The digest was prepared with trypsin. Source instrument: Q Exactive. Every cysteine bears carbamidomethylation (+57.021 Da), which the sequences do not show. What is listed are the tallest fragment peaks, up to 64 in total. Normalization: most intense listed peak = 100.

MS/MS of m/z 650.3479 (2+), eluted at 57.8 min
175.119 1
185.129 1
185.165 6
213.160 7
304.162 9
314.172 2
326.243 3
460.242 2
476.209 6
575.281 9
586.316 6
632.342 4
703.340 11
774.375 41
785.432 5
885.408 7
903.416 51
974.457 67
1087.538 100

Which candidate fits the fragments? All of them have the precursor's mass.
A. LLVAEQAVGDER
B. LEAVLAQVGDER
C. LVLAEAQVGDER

Answer: C, LVLAEAQVGDER. Matches (b and y ions) = 8 for A, 7 for B and 11 for C.

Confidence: 99%
Ion assignments: 175.119 (y1), 185.129 (internal LA), 185.165 (a2), 213.160 (b2), 304.162 (y2), 314.172 (internal LAE), 326.243 (b3), 476.209 (y4), 575.281 (y5), 703.340 (y6), 774.375 (y7), 885.408 (y8-H2O), 903.416 (y8), 974.457 (y9), 1087.538 (y10)